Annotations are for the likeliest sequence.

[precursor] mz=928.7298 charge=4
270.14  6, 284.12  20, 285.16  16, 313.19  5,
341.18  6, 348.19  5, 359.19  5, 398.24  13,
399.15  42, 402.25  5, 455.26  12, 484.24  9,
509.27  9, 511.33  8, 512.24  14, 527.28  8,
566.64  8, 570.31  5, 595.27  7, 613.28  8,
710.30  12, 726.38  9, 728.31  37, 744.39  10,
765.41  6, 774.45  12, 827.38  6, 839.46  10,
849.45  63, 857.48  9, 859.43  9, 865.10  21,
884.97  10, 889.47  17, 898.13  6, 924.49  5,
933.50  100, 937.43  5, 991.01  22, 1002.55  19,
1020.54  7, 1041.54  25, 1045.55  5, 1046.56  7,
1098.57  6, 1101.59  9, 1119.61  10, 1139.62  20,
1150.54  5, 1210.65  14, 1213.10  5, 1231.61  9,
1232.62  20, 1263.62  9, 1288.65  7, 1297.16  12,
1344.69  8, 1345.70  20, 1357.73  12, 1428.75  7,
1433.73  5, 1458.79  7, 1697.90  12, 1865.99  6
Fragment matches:
402.25 → y3 +LNR
774.45 → y7
889.47 → y8 +D
1002.55 → y9 +L
1139.62 → y10 +H
570.31 → y10^2+
1210.65 → y11 +A
1357.73 → y12 +F
1428.75 → y13 +A
765.41 → y14^2+ +T
1697.90 → y16 +PA
849.45 → y16^2+
566.64 → y16^3+
884.97 → y17^2+ +A
1865.99 → y18 +P
933.50 → y18^2+
991.01 → y19^2+ +D
1041.54 → y20^2+ +T
1213.10 → y23^2+ +DDL
1297.16 → y25^2+ +PA
865.10 → y25^3+
898.13 → y26^3+ +V
359.19 → b4
744.39 → b8
857.48 → b9 +I
1020.54 → b10 +Y
1119.61 → b11 +V
924.49 → y18-H2O^2+
341.18 → b4-H2O
527.28 → b6-H2O
726.38 → b8-H2O
839.46 → b9-H2O
1101.59 → b11-H2O
270.14 → internal PAT
284.12 → internal PAD
313.19 → internal QAI
348.19 → internal AIY
399.15 → internal PADD
509.27 → internal PAPATA
512.24 → internal PADDL
613.28 → internal PADDLT
Best match: GSITSVQAIYVPADDLTDPAPATAFAHLDATTVLNR
Estimated confidence: very strong
Formula: C164H259N43O55
Theoretical neutral mass: 3710.8792 Da
Explained intensity: 71%
Bond coverage: 20 of 35
Order not fixed by the main ion series: G1-T4, S5-A8, P12-A13, D14-L16, P21-A22, A30-V33, L34-R36

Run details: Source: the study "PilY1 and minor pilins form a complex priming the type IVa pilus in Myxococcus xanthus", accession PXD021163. The analysed material came from Myxococcus xanthus DK 1622. Sample conditions: strain: DK1622 derivative. The protein sample was treated with trypsin for digestion. Instrument used: Q Exactive.